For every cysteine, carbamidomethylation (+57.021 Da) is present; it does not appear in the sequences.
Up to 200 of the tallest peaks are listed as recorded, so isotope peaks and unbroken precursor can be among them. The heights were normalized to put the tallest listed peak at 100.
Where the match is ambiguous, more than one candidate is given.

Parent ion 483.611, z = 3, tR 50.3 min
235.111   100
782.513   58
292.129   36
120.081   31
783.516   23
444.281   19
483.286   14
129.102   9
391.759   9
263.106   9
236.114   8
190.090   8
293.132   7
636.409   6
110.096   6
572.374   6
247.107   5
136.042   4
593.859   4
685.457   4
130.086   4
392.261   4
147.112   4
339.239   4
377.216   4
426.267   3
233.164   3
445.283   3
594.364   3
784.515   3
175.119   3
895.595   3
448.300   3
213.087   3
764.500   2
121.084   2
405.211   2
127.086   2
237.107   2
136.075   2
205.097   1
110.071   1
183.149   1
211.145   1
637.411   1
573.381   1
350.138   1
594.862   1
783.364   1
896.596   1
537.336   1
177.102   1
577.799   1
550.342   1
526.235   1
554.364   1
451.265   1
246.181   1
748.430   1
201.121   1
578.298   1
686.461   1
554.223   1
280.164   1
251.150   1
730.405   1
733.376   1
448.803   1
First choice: M[Dioxidation]VSGFIPLKPTVK
P(correct): 0.85
Alternatives: none of these, 0.15
PTMs: dioxidation on M1
Molecular formula: C67H113N15O18S
Theoretical neutral mass: 1447.8109 Da
Matched intensity: 87%
Cleavages seen: 9 of 12
Precursor neutral mass: 1447.811 Da
Order not fixed by the main ion series: M1-V2, G4-F5, P10-T11
Labelled peaks: [(147.112, "y1"), (246.181, "y2"), (444.281, "y4"), (572.374, "y5"), (685.457, "y6"), (782.513, "y7"), (391.759, "y7^2+"), (895.595, "y8"), (448.300, "y8^2+"), (550.342, "y10^2+"), (593.859, "y11^2+"), (263.106, "b2"), (350.138, "b3"), (554.223, "b5"), (129.102, "y1-18"), (130.086, "y1-17"), (426.267, "y4-18"), (554.364, "y5-18"), (764.500, "y7-18"), (136.042, "a1"), (235.111, "a2"), (526.235, "a5"), (177.102, "GF-28 internal"), (183.149, "IP-28 internal"), (201.121, "TV internal"), (205.097, "GF internal"), (211.145, "IP internal"), (292.129, "SGF internal"), (339.239, "PLK internal"), (405.211, "SGFI internal"), (537.336, "PLKPT internal"), (636.409, "PLKPTV internal"), (120.081, "imm F"), (121.084, "imm F iso1"), (236.114, "a2 iso1"), (293.132, "SGF internal iso1"), (392.261, "y7^2+ iso1"), (445.283, "y4 iso1"), (448.803, "y8^2+ iso1"), (573.381, "y5 iso1"), (594.364, "y11^2+ iso1"), (594.862, "y11^2+ iso2"), (637.411, "PLKPTV internal iso1"), (686.461, "y6 iso1"), (783.516, "y7 iso1"), (784.515, "y7 iso2"), (896.596, "y8 iso1")]

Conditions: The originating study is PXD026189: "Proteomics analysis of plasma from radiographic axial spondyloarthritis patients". Material from Homo sapiens was analysed. The sample was digested using trypsin. Run on Q Exactive HF.